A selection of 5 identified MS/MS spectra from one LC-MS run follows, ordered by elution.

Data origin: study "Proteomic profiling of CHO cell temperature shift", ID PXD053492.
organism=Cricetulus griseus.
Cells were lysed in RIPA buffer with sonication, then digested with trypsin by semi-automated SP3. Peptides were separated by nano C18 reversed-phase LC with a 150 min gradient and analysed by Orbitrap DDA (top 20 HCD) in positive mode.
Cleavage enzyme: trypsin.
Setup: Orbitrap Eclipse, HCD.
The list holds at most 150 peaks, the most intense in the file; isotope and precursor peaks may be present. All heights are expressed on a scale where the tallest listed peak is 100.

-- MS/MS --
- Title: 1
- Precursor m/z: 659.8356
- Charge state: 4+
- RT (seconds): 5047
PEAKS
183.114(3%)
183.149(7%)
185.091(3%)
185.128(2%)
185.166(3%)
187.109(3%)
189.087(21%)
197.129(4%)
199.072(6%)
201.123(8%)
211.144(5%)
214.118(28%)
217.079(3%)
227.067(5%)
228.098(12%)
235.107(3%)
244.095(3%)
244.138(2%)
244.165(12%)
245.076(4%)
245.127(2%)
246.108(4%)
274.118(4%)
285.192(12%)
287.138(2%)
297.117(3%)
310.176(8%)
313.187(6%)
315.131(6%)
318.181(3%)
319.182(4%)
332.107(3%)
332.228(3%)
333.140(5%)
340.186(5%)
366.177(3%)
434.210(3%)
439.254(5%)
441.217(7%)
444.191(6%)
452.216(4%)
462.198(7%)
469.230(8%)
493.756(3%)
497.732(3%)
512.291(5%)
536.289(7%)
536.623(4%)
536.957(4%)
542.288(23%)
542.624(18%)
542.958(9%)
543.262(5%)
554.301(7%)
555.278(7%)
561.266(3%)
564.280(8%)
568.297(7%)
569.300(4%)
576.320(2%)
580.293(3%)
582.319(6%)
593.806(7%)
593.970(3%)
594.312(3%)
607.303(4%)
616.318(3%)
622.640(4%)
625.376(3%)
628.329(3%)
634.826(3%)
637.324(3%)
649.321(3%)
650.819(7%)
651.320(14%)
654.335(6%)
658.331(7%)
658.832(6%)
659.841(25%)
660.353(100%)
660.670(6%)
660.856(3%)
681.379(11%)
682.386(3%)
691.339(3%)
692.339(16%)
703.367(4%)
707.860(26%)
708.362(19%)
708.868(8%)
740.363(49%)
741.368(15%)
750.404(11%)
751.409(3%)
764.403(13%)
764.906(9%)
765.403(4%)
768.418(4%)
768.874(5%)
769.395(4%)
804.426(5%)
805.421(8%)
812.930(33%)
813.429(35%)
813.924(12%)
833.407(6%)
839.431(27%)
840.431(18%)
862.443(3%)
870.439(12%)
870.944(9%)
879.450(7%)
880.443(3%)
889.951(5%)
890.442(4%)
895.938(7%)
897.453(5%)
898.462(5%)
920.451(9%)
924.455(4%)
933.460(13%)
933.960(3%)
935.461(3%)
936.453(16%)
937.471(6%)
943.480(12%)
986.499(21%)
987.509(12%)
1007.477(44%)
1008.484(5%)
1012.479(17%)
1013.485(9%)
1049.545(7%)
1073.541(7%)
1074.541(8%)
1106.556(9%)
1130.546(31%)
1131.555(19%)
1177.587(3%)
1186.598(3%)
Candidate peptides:
1) VPLEELSEDPIVEHLGTSTEEGKK (99%)
Calculated mass: 2635.3229 Da | Precursor mass error: -3.6 ppm | Measured neutral mass: 2635.313 Da
Peak annotations:
y15++ 13C 813.429
y15++ 812.930
y13++ 707.860
parent++++ 659.841
y15+++ 542.288
y13++ 13C 708.362
y15+++ 13C 542.624
b9 1012.479
y9 936.453
y14++ 764.403
y16++ 870.439
y15++ 13C2 813.924
b7-H2O 750.404
b6 681.379
y16++ 13C 870.944
b9 13C 1013.485
y14++ 13C 764.906
y15+++ 13C2 542.958
y13++ 13C2 708.868
int(PLEE) 469.230
b5 568.297
y10 1049.545
y11++ 593.806
parent+++ 879.450
b4 439.254
b8 13C 898.462
int(PLE) 340.186
b8 897.453
b5 13C 569.300
b2 197.129
b7 768.418
y14++ 13C2 765.403
b6 13C 682.386
b7-H2O 13C 751.409
int(VEH) 366.177
y12-H2O++ 649.321
y3 332.228
int(SED) 332.107
y11 1186.598
y11++ 13C 594.312
Probably mixed in: STGSFVGELMYK (2+), giving b2 189.087, b3 246.108, y2 310.176, b4 333.140, y3 441.217, y4 554.301, y6 740.363, y7 839.431, y8 986.499, y10 1130.546

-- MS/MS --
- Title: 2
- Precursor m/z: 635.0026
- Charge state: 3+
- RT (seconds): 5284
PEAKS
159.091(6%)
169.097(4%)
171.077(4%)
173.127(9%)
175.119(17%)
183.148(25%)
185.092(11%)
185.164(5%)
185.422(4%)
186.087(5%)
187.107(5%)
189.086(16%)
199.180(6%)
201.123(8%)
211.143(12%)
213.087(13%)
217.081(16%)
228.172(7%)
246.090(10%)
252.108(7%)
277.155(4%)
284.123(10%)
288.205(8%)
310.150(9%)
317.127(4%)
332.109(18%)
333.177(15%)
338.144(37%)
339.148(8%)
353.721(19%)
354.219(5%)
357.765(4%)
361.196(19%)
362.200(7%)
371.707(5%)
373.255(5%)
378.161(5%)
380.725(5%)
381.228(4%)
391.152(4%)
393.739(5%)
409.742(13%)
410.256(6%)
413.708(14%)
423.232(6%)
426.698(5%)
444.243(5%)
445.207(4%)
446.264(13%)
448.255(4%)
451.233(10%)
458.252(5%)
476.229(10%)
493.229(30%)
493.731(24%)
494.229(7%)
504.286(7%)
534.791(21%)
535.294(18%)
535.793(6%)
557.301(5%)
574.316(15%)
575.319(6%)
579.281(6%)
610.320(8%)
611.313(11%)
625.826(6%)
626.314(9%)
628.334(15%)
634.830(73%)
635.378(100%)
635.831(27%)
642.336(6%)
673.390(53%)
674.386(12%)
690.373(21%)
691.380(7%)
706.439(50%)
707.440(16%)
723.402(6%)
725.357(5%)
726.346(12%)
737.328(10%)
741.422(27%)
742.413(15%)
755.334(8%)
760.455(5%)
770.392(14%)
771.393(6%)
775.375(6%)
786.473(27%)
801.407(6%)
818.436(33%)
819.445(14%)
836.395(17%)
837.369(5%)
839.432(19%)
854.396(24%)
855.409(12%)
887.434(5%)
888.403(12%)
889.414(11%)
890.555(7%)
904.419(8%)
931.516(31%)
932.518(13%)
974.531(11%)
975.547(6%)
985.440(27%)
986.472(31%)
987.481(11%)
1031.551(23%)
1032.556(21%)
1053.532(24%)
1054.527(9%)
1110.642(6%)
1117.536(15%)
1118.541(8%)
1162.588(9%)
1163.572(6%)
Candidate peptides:
1) VKTDPSIMGGMIVQIGEK (99%)
Calculated mass: 1901.9955 Da | Precursor mass error: -5.0 ppm | Measured neutral mass: 1901.986 Da
Peak annotations:
y6 673.390
y7 786.473
b7 741.422
y10 1031.551
y10 13C 1032.556
b11 1117.536
b6 628.334
y5 574.316
y3 333.177
y4 446.264
b2-NH3 211.143
b6-NH3 611.313
y9 974.531
int(MGG) 246.090
y11 1162.588
b6-H2O 610.320
b11 13C 1118.541
b2 228.172
b7-H2O 723.402
y5 13C 575.319
b4 444.243
y7++ 393.739
y5-NH3 557.301
Probably mixed in: SEDVLDYGPFK (2+), giving b2 217.081, b3 332.109, y4 448.255, y6 726.346, y7 839.432, y9 1053.532

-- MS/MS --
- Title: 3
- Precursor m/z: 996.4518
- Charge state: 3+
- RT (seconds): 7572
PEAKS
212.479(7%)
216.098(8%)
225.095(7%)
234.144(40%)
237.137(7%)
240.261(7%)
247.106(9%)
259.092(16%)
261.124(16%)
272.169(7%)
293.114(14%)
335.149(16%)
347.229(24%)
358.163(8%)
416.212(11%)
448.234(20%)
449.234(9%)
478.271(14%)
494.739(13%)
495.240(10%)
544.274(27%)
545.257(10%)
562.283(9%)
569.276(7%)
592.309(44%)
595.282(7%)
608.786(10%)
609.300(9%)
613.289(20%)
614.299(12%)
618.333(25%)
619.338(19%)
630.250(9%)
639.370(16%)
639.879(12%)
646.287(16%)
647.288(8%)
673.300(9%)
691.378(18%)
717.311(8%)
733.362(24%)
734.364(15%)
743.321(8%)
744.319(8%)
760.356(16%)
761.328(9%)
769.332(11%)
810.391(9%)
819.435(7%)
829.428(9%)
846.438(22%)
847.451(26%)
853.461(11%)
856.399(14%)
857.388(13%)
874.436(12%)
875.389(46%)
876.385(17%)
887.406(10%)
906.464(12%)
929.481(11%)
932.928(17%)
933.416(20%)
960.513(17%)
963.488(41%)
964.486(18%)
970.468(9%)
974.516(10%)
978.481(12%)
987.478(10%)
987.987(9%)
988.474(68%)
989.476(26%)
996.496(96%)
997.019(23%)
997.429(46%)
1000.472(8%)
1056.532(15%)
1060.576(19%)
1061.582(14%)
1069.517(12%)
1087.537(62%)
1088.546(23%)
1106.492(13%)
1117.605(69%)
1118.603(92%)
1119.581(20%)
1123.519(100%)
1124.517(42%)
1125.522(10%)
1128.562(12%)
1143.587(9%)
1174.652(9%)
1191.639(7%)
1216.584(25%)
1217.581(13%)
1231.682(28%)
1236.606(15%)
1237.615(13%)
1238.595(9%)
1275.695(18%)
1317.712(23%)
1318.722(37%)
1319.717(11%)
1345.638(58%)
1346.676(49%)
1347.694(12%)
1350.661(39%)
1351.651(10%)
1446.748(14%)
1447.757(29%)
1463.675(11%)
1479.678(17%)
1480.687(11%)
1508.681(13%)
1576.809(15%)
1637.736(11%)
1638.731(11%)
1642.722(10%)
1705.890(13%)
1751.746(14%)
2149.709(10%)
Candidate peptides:
1) HSSTTVFDLVEEYENIC(cam)GSQVNMLSK (90%)
Calculated mass: 2986.3688 Da | Precursor mass error: -11.8 ppm | Measured neutral mass: 2986.334 Da
Peak annotations:
y10 1123.519
b9 988.474
b10 1087.537
b12 1345.638
b8 875.389
y5 592.309
y10 13C 1124.517
y9 963.488
y2 234.144
y12 1350.661
b10++ 544.274
b9 13C 989.476
b11 1216.584
y3 347.229
b10 13C 1088.546
b6 613.289
y9 13C 964.486
y6 691.378
y13 1479.678
b8 13C 876.385
b16++ 932.928
b7 760.356
int(EE) 259.092
y11 1236.606
b15 1751.746
y4 478.271
int(EY) 293.114
y10-NH3 1106.492
b8-H2O 857.388
b13 1508.681
b9++ 494.739
y11 13C 1237.615
b11 13C 1217.581
b10-H2O 1069.517
y8 906.464
a13 1480.687
b14 1637.736
b14 13C 1638.731
y10 13C2 1125.522
y14 1642.722
b11++ 608.786
b9++ 13C 495.240
int(TTVF) 449.234
b9-H2O 970.468
y17++ 1000.472
int(SQ) 216.098
b2 225.095
y7 819.435
b6-H2O 595.282

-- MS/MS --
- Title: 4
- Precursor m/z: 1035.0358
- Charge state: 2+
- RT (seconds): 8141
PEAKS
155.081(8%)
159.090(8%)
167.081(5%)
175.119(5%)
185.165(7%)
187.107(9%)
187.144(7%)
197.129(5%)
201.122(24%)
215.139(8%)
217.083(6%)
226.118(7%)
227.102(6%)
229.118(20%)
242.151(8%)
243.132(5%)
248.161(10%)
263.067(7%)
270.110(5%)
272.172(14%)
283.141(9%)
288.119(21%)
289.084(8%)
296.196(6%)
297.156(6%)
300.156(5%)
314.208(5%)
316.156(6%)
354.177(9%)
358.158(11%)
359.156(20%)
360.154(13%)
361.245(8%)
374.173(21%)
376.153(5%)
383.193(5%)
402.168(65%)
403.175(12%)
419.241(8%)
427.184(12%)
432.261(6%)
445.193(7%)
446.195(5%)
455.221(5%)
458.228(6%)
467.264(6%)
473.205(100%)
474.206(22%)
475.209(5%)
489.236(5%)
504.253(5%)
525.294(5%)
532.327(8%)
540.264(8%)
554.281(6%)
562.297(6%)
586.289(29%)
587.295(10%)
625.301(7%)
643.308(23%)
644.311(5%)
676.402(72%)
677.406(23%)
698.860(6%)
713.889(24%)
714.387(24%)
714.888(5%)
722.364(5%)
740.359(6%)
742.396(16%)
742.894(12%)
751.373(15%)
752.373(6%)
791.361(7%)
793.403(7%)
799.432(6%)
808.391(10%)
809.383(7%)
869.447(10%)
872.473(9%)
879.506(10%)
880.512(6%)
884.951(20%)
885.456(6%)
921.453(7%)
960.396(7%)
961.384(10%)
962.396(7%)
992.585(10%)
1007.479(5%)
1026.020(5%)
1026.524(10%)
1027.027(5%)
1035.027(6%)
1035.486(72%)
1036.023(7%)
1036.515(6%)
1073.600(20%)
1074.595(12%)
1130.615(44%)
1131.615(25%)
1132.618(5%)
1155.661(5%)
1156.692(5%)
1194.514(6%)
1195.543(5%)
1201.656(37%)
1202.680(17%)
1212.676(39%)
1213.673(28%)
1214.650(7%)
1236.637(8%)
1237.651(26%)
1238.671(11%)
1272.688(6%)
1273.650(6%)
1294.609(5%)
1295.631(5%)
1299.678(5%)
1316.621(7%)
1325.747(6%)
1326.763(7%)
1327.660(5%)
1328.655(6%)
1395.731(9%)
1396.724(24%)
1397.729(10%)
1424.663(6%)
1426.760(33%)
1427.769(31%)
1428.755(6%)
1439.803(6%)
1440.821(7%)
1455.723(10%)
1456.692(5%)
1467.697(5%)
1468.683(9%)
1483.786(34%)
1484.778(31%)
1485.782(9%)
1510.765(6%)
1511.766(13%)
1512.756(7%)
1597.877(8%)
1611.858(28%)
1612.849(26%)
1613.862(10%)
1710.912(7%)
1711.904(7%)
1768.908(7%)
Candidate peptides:
1) (ac)-MDLALGPGAAGPSNVPAFLTK (99%)
Calculated mass: 2068.0663 Da | Precursor mass error: -4.5 ppm | Measured neutral mass: 2068.057 Da
Peak annotations:
b4 473.205
y6 676.402
b3 402.168
y11 1130.615
y12 1201.656
y16 1483.786
y15 1426.760
y16 13C 1484.778
y15 13C 1427.769
b5 586.289
y11 13C 1131.615
y15++ 13C 714.387
int(DL-CO) 201.122
y15++ 713.889
b6 643.308
y6 13C 677.406
b4 13C 474.206
a3 374.173
y10 1073.600
int(DL) 229.118
y16++ 742.396
b3 13C 403.175
y10 13C 1074.595
y16++ 13C 742.894
y2 248.161
parent-NH3++ 1026.524
b5 13C 587.295
int(PGAAG) 354.177
y16 13C2 1485.782
y8-NH3 872.473
int(GPGA) 283.141
int(LT) 215.139
int(ALG) 242.151
int(GP) 155.081
y3 361.245
b2 289.084
int(LT-CO) 187.144
b10-H2O 921.453
int(PGA) 226.118
b6-H2O 625.301
int(PGAA) 297.156
b7 740.359
y13 1272.688
b4 13C2 475.209
int(VP) 197.129
parent-H2O++ 1026.020
y11 13C2 1132.618
y15++ 13C2 714.888
b6 13C 644.311
b14 1294.609
int(DLA) 300.156
b7-H2O 722.364
parent-NH3++ 13C 1027.027

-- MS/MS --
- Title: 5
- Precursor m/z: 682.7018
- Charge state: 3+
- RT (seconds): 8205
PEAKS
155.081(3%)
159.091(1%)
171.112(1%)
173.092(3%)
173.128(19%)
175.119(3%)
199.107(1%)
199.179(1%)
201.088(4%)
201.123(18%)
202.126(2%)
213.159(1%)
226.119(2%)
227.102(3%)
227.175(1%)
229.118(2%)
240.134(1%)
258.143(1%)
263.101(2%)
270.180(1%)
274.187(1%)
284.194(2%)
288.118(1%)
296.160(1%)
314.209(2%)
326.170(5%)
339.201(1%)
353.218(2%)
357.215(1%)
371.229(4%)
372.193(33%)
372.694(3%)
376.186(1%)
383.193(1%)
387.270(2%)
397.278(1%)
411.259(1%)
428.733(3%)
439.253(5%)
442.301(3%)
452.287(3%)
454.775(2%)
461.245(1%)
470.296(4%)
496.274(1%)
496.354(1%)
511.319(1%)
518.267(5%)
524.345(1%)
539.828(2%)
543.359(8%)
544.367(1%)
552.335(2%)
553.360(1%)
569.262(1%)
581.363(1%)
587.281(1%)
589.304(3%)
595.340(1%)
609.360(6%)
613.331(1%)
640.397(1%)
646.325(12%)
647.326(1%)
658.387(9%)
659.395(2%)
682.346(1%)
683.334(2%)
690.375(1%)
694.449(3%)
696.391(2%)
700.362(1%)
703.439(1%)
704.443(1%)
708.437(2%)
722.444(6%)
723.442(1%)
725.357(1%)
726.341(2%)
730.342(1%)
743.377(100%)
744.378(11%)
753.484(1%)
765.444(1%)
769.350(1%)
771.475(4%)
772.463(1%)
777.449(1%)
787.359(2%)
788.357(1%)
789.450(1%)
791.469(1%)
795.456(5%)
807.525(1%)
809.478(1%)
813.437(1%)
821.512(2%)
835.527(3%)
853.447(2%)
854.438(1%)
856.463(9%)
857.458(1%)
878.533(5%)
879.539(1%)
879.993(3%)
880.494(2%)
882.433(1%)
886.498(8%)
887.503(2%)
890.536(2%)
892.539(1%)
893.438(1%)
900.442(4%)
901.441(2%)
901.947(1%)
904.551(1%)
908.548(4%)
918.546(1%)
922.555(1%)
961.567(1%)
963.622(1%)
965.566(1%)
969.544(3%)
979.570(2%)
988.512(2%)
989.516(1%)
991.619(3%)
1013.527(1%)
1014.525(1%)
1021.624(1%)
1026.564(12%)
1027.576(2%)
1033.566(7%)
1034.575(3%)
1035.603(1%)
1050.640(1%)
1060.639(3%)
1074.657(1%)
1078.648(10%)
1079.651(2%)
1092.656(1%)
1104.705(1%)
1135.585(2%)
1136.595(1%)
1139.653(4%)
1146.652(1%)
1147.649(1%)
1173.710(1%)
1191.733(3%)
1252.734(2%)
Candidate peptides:
1) AESPPTFGLLFDIDGVLVR (90%)
Calculated mass: 2045.0833 Da | Precursor mass error: +0.1 ppm | Measured neutral mass: 2045.084 Da
Peak annotations:
y6 658.387
y8 886.498
y5 543.359
y9 1033.566
y7 771.475
b9 900.442
b2 201.088
y1 175.119
a2 173.092
y9 13C 1034.575
y16++ 879.993
y8 13C 887.503
b9 13C 901.441
b8 787.359
y6 13C 659.395
y16++ 13C 880.494
y3 387.270
y10 1146.652
b9-H2O 882.433
y5 13C 544.367
b3 288.118
b7 730.342
b10 1013.527
y10 13C 1147.649
b8-H2O 769.350
y2 274.187
b8 13C 788.357
b10 13C 1014.525